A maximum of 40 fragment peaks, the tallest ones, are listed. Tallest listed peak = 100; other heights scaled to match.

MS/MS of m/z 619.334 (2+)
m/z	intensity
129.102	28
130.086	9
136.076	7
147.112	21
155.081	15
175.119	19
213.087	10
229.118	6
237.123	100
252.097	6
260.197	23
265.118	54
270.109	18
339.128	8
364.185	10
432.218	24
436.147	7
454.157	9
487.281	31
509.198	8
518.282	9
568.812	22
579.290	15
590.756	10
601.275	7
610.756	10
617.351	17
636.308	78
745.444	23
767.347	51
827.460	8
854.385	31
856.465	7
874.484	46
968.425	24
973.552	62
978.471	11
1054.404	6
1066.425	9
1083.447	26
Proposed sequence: TYVEKVEELK
Confidence: almost certain
Modified residues: none | Chemical formula: C56H92N12O19 | Bond coverage: 8 of 9 | Precursor neutral mass: 1236.653 Da
Explained peaks:
y1-H2O	129.10
y1-NH3	130.09
immonium Y	136.08
y1	147.11
int. VE	229.12
a2	237.12
y2	260.20
b2	265.12
b3	364.19
y8 2+	487.28
y4	518.28
y9 2+	568.81
y5	617.35
y6	745.44
y7	874.48
y8	973.55
b8	978.47
Likely also present: GPDNSMGFGAER (2+), giving b2 155.08, y1 175.12, b3 270.11, y4 432.22, y5 579.29, y6 636.31, y7 767.35, y8 854.39, y9 968.43, y10 1083.45

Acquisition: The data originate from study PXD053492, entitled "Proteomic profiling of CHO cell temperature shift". Origin (species): Cricetulus griseus. Conditions of this sample: strain: CHO-K1 (monoclonal antibody producing); material: cells; medium: SFM-II; treatment: temperature shift to 31 °C. The peptides come from proteins digested with trypsin. Instrument: Orbitrap Eclipse; fragmentation: HCD.